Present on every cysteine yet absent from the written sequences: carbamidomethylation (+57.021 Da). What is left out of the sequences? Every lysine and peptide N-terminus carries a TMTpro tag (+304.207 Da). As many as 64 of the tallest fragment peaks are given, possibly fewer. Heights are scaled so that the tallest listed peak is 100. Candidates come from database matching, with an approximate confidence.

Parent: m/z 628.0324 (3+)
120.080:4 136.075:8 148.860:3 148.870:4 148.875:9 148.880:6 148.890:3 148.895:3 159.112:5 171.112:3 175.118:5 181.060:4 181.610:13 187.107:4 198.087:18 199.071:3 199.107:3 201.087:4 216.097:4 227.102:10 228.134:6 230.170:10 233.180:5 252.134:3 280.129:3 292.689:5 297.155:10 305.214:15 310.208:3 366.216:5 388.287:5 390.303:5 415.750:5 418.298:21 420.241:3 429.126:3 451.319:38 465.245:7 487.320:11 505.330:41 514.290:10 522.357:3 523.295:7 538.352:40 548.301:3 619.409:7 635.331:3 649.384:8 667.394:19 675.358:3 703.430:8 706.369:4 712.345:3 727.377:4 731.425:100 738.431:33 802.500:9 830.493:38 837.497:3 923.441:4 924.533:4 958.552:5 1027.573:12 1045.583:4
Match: LSPEVQSVAESK [secure]
Chemical formula: C70[13C]14H142N16[15N]4O27 | Share of listed intensity explained: 72% | Bonds covered: 10 of 11 | Protein match: Rho GTPase-activating protein 21 (ARHGAP21, Q5T5U3) | Residues: 1604-1615 | Taxon: Homo sapiens | Observed mass: 1881.075 Da | Order not fixed by the main ion series: P3-E4
What each peak is: internal-SV-CO 159.112; internal-VA 171.112; internal-SV 187.107; internal-QS-H2O 198.087; internal-PE-CO 199.107; internal-AE 201.087; internal-QS 216.097; internal-PE 227.102; internal-VQ 228.134; tag ion 305.214; a1 390.303; b1 418.298; y1 451.319; b2-H2O 487.320; b2 505.330; y2 538.352; y3-H2O 649.384; y3 667.394; a4 703.430; b4 731.425; y4 738.431; a5 802.500; b5 830.493; y5 837.497; y6 924.533; b6 958.552; b7-H2O 1027.573; b7 1045.583

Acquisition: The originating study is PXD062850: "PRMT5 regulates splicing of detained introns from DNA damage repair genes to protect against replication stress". Sample organism: Homo sapiens. Conditions of this sample: material: Merkel cell carcinoma cells. Digestion was done with trypsin. Peptides were fragmented with HCD and the spectra were recorded on Orbitrap Eclipse.